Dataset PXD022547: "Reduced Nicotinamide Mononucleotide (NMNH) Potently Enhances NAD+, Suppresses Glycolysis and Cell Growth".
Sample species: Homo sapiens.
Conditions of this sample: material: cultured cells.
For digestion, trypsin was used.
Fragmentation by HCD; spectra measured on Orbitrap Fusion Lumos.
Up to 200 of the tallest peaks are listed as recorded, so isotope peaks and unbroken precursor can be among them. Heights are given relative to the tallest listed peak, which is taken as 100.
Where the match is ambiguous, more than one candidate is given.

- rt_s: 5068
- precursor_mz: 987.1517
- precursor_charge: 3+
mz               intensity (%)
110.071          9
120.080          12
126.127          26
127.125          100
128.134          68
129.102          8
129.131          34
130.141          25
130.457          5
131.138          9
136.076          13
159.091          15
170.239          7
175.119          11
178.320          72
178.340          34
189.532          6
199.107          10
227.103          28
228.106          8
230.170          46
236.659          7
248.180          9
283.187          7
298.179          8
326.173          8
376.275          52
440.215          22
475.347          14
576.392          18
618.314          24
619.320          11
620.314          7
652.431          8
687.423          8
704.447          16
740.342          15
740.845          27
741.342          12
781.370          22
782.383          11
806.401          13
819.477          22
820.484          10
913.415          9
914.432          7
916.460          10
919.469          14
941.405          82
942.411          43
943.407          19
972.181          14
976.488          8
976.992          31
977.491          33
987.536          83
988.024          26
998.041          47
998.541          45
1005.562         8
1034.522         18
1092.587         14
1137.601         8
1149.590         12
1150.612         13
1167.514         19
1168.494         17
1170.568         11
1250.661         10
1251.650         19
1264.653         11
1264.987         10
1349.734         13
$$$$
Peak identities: reporter 126.13 | reporter 127.13 | reporter 128.13 | reporter 129.13 | reporter 130.14 | reporter 131.14 | imm. Y 136.08 | imm. W 159.09 | whole tag 230.17 | int(PEV) 326.17 | y1 376.28 | int(PEVN) 440.22 | y2 475.35 | y3 576.39 | b3 618.31 | b3 isotope 619.32 | y4-NH3 687.42 | y4 704.45 | b4 781.37 | y5 819.48 | y5 isotope 820.48 | a5 913.42 | b5 941.41 | b5 isotope 942.41 | b5 2nd isotope 943.41 | y6 1005.56 | y7 1092.59 | y8 1149.59 | b7 1167.51 | y9 1250.66 | y10 1349.73
Shortlist: {"[TMT6plex]-C[Carbamidomethyl]VEYC[Carbamidomethyl]PEVNVMVTGSWDQTVK[TMT6plex]": 0.99}
Calculated mass: 2958.4331 Da; Intensity explained: 51%; Cleavages seen: 14 of 20; Organism: Homo sapiens; Precursor neutral mass: 2958.433 Da; Stretches of unproven order: C1-E3, P6-E7, V8-M11